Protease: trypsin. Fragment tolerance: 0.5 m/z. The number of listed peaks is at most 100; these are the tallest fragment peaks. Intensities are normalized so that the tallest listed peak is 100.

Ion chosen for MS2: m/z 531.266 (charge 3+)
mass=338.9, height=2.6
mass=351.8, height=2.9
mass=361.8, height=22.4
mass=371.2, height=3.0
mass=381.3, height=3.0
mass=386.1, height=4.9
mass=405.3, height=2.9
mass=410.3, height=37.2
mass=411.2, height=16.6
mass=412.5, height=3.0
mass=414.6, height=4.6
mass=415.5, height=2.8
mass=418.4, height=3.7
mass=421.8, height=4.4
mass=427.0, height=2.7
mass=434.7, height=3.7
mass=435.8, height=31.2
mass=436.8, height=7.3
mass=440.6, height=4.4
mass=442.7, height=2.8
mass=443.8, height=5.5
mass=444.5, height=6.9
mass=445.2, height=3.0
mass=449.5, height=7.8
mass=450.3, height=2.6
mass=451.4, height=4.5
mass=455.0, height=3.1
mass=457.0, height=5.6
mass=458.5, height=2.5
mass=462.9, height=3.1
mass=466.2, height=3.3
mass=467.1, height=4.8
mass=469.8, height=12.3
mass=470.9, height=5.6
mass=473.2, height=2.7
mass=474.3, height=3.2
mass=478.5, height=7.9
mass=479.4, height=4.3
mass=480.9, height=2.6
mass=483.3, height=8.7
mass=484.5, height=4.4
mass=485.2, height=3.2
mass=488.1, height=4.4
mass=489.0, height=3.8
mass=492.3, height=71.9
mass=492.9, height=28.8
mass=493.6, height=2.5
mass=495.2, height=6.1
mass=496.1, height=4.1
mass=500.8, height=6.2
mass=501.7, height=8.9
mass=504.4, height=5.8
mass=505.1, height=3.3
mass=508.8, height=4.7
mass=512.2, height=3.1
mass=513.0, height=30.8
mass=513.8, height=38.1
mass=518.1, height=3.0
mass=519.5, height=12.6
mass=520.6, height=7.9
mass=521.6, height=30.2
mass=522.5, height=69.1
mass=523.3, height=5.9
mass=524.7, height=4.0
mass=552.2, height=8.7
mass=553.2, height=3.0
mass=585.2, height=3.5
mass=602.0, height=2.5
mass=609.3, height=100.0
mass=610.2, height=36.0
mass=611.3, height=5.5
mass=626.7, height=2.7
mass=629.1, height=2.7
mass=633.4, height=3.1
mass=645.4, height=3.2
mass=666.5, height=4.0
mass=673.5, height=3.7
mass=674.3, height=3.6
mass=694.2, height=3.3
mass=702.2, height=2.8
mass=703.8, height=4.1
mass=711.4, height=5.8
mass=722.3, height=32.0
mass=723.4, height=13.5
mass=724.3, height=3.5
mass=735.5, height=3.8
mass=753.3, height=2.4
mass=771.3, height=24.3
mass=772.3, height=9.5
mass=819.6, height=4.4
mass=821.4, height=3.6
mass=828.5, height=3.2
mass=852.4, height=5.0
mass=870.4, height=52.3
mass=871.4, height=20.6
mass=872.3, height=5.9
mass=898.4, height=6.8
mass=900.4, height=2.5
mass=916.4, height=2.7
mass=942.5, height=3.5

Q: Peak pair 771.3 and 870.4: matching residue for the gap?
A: Spacing 99.1 -> valine (V), residue mass 99.1.

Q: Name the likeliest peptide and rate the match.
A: VAAEVDGEVLGEEFK
Assignment confidence: very high

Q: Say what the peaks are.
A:
552.2,y_4
609.3,y_5
722.3,y_6
361.8,y_6²⁺
821.4,y_7
371.2,b_4
771.3,b_8
870.4,b_9
435.8,b_9²⁺
492.3,b_10²⁺
483.3,b_10-H2O²⁺
553.2,y_4+i
610.2,y_5+i
772.3,b_8+i
871.4,b_9+i

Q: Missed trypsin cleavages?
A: No, none.

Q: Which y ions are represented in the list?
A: y4, y5, y6 and y7.

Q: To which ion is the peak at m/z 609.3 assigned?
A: The peak at m/z 609.3 is the ion y_5, which here means the last 5 residues (GEEFK), charge 1+.

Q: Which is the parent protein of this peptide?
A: 40S ribosomal protein S6 (CHLRE_09g400650v5, A8J1G8), residues 32 to 46.